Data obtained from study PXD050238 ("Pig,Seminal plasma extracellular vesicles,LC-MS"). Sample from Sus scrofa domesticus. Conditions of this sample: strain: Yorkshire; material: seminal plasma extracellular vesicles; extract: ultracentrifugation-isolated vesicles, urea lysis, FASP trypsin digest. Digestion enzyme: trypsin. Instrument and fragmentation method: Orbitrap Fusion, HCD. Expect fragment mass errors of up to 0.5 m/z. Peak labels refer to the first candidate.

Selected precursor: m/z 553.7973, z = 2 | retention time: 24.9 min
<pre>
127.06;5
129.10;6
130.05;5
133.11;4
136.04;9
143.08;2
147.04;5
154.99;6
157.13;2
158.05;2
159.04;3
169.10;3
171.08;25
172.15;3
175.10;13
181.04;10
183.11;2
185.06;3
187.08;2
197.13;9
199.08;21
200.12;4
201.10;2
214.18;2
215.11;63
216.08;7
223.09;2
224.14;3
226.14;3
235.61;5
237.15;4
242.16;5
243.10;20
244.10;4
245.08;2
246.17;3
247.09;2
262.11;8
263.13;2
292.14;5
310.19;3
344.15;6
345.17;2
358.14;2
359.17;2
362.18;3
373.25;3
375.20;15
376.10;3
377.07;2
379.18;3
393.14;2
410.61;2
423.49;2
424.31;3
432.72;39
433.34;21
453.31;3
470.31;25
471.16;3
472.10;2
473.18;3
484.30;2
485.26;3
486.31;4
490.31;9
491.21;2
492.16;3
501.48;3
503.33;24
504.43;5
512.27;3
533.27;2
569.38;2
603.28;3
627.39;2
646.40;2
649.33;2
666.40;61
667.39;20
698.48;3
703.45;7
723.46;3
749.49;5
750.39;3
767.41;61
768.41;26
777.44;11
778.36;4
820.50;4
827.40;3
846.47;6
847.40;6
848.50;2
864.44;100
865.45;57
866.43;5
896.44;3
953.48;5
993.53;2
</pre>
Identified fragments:
- y1 +R, 175.10
- y2 +S, 262.11
- y3 +L, 375.20
- y4 +Q, 503.33
- y5 +Y, 666.40
- y6 +T, 767.41
- y7 +P, 864.44
- y7^2, 432.72
- y8 +E, 993.53
- b2 +LE, 243.10
- y1-H2O, 157.13
- y4-H2O, 485.26
- y5-NH3, 649.33
- y7-H2O, 846.47
- y7-NH3, 847.40
- b7-H2O, 827.40
- a2, 215.11
- imm. Y, 136.04
- y3 M+1, 376.10
- y4 M+1, 504.43
- y5 M+1, 667.39
- y6 M+1, 768.41
- y7-NH3 M+1, 848.50
- y7 M+1, 865.45
Plausible peptides:
#1 LEPTYQLSR	confident
Chemical formula: C49H79N13O16
Theoretical neutral mass: 1105.5768 Da
Share of listed intensity explained: 61%
Cleavages seen: 8 of 8
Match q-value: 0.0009
Neutral mass: 1105.580 Da
Order not fixed by the main ion series: none